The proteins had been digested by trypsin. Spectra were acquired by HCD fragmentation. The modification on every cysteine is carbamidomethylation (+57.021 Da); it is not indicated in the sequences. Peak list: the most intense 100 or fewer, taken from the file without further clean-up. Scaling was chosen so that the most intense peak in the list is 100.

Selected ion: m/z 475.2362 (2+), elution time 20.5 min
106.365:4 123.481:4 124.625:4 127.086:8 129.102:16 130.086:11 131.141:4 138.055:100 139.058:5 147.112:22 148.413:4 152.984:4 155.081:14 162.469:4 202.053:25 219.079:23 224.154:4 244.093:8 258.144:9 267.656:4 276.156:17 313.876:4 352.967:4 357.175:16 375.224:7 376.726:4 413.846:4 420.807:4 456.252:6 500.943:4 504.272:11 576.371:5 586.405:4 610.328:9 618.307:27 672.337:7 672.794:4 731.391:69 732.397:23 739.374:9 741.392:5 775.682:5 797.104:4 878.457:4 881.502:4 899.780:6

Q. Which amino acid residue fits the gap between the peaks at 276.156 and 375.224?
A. Gap of 99.068 observed, consistent with residue mass 99.068 for valine (V).

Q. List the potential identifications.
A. AM(ox)LNEVEK (prob. 99%)

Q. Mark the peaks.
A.
| m/z | ion |
|---|---|
| 147.112 | y1 |
| 276.156 | y2 |
| 375.224 | y3 |
| 618.307 | y5 |
| 731.391 | y6 |
| 219.079 | b2 |
| 129.102 | y1-H2O |
| 130.086 | y1-NH3 |
| 258.144 | y2-H2O |
| 155.081 | b2-CH4SO |
| 357.175 | int(LNE) |
| 732.397 | y6 iso1 |

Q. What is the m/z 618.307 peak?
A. m/z 618.307 corresponds to y5, i.e. the last 5 residues (NEVEK), charge 1+.